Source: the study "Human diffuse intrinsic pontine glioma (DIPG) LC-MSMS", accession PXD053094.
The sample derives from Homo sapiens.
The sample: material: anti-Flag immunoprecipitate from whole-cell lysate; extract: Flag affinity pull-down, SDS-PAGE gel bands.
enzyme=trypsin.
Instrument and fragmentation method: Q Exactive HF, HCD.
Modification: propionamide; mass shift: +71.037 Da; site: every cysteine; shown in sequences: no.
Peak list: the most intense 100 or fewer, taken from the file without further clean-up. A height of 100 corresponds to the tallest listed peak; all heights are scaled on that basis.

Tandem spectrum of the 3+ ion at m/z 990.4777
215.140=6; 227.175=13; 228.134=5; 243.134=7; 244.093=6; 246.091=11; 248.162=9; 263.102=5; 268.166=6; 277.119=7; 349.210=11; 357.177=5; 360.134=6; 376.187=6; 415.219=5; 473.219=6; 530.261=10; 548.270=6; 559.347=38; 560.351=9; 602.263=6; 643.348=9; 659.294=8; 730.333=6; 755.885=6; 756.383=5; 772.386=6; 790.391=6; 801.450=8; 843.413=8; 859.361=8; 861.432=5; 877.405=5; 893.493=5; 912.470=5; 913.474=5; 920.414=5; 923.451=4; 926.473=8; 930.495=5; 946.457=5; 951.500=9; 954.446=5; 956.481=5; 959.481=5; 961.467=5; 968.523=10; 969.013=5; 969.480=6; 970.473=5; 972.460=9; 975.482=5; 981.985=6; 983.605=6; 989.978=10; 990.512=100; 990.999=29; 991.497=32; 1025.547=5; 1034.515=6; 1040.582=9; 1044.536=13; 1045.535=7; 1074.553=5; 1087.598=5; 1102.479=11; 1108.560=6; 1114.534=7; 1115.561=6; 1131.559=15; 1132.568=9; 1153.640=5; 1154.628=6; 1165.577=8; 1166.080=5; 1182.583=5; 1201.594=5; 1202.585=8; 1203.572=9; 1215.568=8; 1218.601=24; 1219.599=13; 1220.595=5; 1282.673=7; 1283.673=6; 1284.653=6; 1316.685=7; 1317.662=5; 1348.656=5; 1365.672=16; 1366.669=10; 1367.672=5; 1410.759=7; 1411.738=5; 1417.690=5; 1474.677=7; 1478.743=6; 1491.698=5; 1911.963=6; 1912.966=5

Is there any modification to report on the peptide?
No modification to report.

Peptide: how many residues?
26 residues.

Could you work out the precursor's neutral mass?
Taking the proton mass 1.00728 off the m/z and then multiplying by 3 gives 2968.411 Da.

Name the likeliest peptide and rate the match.
NMNLEGSIQDLFELFSSNENQPLTTK
ID confidence: 99%

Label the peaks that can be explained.
246.091 b2
248.162 y2
349.210 y3
357.177 internal NLE
360.134 b3
376.187 internal DLF
473.219 b4
559.347 y5
560.351 y5 isotope
602.263 b5
801.450 y7
930.495 y8
1044.536 y9
1045.535 y9 isotope
1102.479 b10
1114.534 y10-NH3
1131.559 y10
1132.568 y10 isotope
1215.568 b11
1218.601 y11
1219.599 y11 isotope
1220.595 y11 2nd isotope
1348.656 y12-NH3
1365.672 y12
1366.669 y12 isotope
1367.672 y12 2nd isotope
1478.743 y13
1491.698 b13

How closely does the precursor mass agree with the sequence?
Calc. m/z 990.4781, error -0.4 ppm.

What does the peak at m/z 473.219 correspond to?
m/z 473.219, ion b4, the first 4 residues (NMNL), charge 1+.

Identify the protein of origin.
Nucleolus and neural progenitor protein (NEPRO, Q6NW34), residues 97 to 122.